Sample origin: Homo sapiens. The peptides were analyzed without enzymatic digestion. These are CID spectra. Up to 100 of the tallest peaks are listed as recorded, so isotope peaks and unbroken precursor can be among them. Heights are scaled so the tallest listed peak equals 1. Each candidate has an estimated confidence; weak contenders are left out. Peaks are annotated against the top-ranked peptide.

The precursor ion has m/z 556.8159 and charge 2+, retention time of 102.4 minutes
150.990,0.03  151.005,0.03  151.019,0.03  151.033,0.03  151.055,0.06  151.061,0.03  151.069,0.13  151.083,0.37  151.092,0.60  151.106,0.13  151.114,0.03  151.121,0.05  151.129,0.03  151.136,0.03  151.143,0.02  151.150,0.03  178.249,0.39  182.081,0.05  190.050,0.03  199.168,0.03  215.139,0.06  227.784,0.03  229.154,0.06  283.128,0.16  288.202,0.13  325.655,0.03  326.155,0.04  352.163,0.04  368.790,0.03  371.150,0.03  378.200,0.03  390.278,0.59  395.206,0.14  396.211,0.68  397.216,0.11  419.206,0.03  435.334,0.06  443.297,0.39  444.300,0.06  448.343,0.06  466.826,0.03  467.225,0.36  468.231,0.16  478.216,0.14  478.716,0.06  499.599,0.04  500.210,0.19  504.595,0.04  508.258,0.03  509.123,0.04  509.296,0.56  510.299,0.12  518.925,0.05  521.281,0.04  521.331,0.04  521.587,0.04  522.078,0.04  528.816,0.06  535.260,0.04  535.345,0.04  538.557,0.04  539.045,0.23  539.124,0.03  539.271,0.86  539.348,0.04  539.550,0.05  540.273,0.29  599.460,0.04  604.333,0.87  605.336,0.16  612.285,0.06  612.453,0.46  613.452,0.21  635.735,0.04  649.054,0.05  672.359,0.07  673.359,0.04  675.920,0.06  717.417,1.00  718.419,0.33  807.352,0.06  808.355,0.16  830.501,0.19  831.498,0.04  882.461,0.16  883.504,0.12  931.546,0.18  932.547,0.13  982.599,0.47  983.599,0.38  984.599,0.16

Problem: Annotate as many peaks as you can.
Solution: 182.081 -> y(1)+, 283.128 -> y(2)+, 378.200 -> y(3)-H2O+, 396.211 -> y(3)+, 397.216 -> y(3)+ isotope, 509.296 -> y(4)+, 510.299 -> y(4)+ isotope, 604.333 -> b(5)+, 605.336 -> b(5)+ isotope, 672.359 -> y(5)+, 673.359 -> y(5)+ isotope, 717.417 -> b(6)+, 718.419 -> b(6)+ isotope, 830.501 -> b(7)+, 831.498 -> b(7)+ isotope, 882.461 -> y(7)-H2O+, 931.546 -> b(8)+, 932.547 -> b(8)+ isotope

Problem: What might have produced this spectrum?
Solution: LVDLYILTY
Match confidence: 0.99

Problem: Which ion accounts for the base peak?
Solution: m/z 717.417 is labelled b(6)+, which refers to the first 6 residues (LVDLYI), charge 1+.

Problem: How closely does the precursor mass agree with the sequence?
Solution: Referenced to the computed m/z of 556.8155, the error is +0.7 ppm.